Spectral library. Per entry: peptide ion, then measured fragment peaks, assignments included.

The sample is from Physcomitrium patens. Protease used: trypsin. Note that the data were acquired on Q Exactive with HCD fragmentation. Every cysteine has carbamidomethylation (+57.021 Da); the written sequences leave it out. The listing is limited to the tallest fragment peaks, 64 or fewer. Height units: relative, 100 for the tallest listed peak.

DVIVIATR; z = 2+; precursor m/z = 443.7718
113.064	4	?
120.081	26	?
121.078	10	?
127.087	7	?
129.102	9	?
131.097	6	?
136.076	4	?
142.086	5	?
147.112	7	?
157.097	6	?
158.092	5	y(1)-NH3
159.113	24	?
159.124	4	?
169.097	6	?
175.119	15	y(1)
185.165	25	internal-VI-CO
187.107	100	a(2)
199.181	9	?
200.296	4	?
201.124	10	?
203.117	13	?
213.159	15	internal-VI
215.103	53	b(2)
234.560	4	?
259.140	5	y(2)-NH3
317.220	6	?
328.186	19	b(3)
347.205	19	y(3)
460.289	62	y(4)
485.248	9	?
522.216	5	?
534.212	5	?
559.357	64	y(5)
652.809	5	?
653.348	5	?
672.443	51	y(6)
701.325	10	?
760.527	5	?
Probability: 0.99

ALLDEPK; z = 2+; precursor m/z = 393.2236
120.081	9	?
121.078	11	?
129.102	15	y(1)-H2O
130.086	4	y(1)-NH3
131.047	4	?
131.083	5	?
131.096	8	?
133.099	3	?
136.076	5	?
137.073	4	?
145.112	4	?
147.113	9	y(1)
149.107	7	?
157.133	100	a(2)
159.113	3	?
159.127	3	?
161.085	3	?
173.107	4	?
175.122	12	?
177.065	11	?
177.113	3	?
178.110	4	?
179.107	4	?
185.128	26	b(2)
185.144	2	?
185.164	3	?
187.123	3	?
189.065	3	?
199.122	7	?
199.181	7	internal-LL-CO
201.123	3	internal-LD-CO
203.117	10	?
205.061	4	?
206.128	2	?
207.126	3	?
217.133	4	?
221.128	9	?
226.155	11	y(2)-H2O
227.176	2	internal-LL
229.117	6	internal-LD
244.165	73	y(2)
261.136	4	?
263.189	7	?
272.171	5	?
280.134	4	?
289.166	2	?
317.161	2	?
318.166	2	?
355.197	22	y(3)-H2O
373.210	6	y(3)
375.219	5	?
376.217	2	?
465.263	5	?
466.266	10	?
488.236	19	y(4)
543.254	2	?
560.300	2	?
575.263	2	?
580.344	5	?
583.312	3	y(5)-H2O
601.319	58	y(5)
607.356	3	?
714.407	7	y(6)
715.401	2	?
Probability: 0.99

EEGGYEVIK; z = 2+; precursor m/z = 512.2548
102.055	33	a(1)
110.071	17	?
115.050	11	internal-GG
120.081	26	?
121.077	65	?
129.102	46	y(1)-H2O
130.086	61	y(1)-NH3
131.096	14	?
135.055	13	?
136.076	100	immonium Y
137.073	28	?
147.113	93	y(1)
167.081	34	?
168.065	17	?
175.121	20	?
177.491	10	?
179.106	15	?
187.107	22	?
195.076	67	?
201.122	11	?
203.101	22	?
203.118	22	?
213.087	59	?
214.085	14	?
215.137	11	?
223.070	17	?
223.153	19	?
229.155	15	?
231.096	42	a(2)
235.158	33	?
237.138	20	?
241.081	98	b(2)-H2O
251.149	23	?
259.092	17	b(2)
260.198	65	y(2)
264.136	13	?
265.132	23	?
277.154	17	?
298.103	27	b(3)-H2O
305.047	12	?
326.188	17	y(5)^2
350.133	15	internal-GYE
355.125	31	b(4)-H2O
359.264	30	y(3)
407.153	24	internal-EGGY
472.185	15	?
488.307	41	y(4)
490.196	24	?
506.225	19	?
518.189	31	b(5)-H2O
647.229	19	b(6)-H2O
651.371	19	y(5)
660.204	14	?
708.394	20	y(6)
728.388	21	?
760.271	35	?
765.419	92	y(7)
766.412	35	?
Probability: 0.99